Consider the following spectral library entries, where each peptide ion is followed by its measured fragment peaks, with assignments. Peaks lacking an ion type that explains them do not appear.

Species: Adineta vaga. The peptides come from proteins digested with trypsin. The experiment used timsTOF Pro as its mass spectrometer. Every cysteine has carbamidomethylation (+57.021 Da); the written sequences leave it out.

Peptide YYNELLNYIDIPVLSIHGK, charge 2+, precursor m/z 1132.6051
pic 341.194 / 134 y3
pic 441.178 / 150 b3
pic 541.310 / 322 y5
pic 570.223 / 563 b4
pic 654.399 / 373 y6
pic 683.304 / 538 b5
pic 768.395 / 121 a6
pic 796.387 / 331 b6
pic 832.511 / 126 y8-H2O
pic 850.517 / 1250 y8
pic 893.403 / 161 b7-NH3
pic 963.597 / 536 y9
pic 1073.490 / 129 b8
pic 1078.622 / 518 y10
pic 1191.705 / 382 y11
pic 1468.823 / 125 y13
pic 1938.074 / 359 y17
pic 2264.196 / 9999 p
Conf.: 99%

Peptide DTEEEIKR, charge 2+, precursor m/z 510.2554
pic 303.216 / 1240 y2
pic 393.210 / 1017 y6-H2O²⁺
pic 416.300 / 1758 y3
pic 475.169 / 845 b4
pic 501.248 / 3781 p-H2O²⁺
pic 545.342 / 5136 y4
pic 656.377 / 750 y5-H2O
pic 674.379 / 9999 y5
pic 786.397 / 1689 y6-NH3
pic 803.428 / 9613 y6
pic 904.481 / 1254 y7
Conf.: 99%